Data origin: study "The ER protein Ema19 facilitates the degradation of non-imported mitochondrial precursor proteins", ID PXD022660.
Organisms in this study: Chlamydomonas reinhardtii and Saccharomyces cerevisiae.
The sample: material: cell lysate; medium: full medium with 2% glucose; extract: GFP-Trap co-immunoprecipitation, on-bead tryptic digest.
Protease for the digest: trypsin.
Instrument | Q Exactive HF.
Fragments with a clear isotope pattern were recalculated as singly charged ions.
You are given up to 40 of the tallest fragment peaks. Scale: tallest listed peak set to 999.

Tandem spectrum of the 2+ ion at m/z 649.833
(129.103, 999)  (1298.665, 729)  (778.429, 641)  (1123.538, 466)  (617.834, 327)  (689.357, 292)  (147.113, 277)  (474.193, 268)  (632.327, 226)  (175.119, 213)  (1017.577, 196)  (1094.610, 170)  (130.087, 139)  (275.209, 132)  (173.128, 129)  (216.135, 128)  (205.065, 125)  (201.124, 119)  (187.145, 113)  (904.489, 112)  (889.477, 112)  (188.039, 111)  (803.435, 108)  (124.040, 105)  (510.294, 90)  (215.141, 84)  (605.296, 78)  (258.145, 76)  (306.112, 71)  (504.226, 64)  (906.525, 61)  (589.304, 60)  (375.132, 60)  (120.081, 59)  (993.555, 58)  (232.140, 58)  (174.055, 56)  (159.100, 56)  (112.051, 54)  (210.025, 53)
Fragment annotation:
m/z 120.08: immonium F
m/z 129.10: y1-18
m/z 130.09: y1-17
m/z 147.11: y1
m/z 205.07: b2
m/z 275.21: y2
m/z 306.11: b3
m/z 375.13: b4-18
m/z 504.23: b10-17^2
m/z 617.83: prec-64^2
m/z 632.33: int. PAGFMK
m/z 778.43: y7
m/z 906.53: y8
m/z 993.56: y9
m/z 1094.61: y10
m/z 1298.67: prec
Suggested sequence: GM(ox)TSKPAGFMKK
Confidence: 0.99
Modified residues: oxidation on M2; Elemental formula: C56H95N15O16S2; Share of listed intensity explained: 57%; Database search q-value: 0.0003; Neutral mass: 1297.651 Da